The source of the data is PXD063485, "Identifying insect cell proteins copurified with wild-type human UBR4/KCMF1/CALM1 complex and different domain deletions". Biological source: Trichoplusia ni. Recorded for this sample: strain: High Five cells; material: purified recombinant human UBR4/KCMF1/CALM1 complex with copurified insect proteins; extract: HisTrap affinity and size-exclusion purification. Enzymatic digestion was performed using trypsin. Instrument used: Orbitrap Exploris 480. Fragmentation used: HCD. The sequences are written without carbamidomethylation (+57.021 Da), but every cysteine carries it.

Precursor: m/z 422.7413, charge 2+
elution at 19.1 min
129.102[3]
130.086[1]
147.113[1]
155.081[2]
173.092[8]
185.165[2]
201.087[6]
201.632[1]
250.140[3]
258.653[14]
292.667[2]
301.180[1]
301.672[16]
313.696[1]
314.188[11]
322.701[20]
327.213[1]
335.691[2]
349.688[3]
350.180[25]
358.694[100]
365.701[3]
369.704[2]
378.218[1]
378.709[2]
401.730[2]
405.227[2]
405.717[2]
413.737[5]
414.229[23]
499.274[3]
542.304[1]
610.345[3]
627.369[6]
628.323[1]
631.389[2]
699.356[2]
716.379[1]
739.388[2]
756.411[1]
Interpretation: KNANRNK (prob. 95%)
Modifications: none | Chemical formula: C33H61N15O11 | Calculated monoisotopic mass: 843.4675 Da | Precursor error: +0.6 ppm | Intensity explained: 63% | Bonds covered: 4 of 6 | Organism: Trichoplusia ni | Observed mass: 843.468 Da | Stretches of unproven order: A3-R5
Peaks accounted for: {"129.102": "y1-H2O", "130.086": "y1-NH3", "147.113": "y1", "292.667": "b5++", "301.672": "y5++", "349.688": "b6++", "350.180": "y6-NH3++", "358.694": "y6++", "413.737": "prec-H2O++", "414.229": "prec-NH3++", "699.356": "y6-NH3", "716.379": "y6"}